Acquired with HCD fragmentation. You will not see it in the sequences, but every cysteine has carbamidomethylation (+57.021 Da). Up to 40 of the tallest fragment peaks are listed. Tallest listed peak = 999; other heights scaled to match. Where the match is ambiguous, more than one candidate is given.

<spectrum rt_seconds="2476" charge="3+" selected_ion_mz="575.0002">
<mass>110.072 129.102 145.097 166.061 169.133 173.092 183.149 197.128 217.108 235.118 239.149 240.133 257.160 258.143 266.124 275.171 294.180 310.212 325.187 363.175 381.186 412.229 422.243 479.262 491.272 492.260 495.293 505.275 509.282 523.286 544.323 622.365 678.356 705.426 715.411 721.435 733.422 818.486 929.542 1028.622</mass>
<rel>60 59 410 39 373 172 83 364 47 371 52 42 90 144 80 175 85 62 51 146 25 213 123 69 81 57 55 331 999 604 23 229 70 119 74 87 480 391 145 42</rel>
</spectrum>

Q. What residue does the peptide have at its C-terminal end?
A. Lysine, K.

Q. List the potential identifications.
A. TAPPVQTPLPVIPHQK
Est. probability: 99%
Next best: nothing close

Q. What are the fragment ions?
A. immonium H (110.072), y1-H2O (129.102), a2 (145.097), internal PV-CO (169.133), b2 (173.092), internal PV (197.128), internal PH (235.118), y2-H2O (257.160), y2-NH3 (258.143), internal HQ (266.124), y2 (275.171), internal PPV (294.180), internal LPV (310.212), internal PVQ (325.187), internal PHQ (363.175), y3 (412.229), y4-H2O (491.272), y4-NH3 (492.260), y4 (509.282), internal PPVQT (523.286), internal PVIPH (544.323), y5 (622.365), y6 (721.435), y7 (818.486), y9 (1028.622)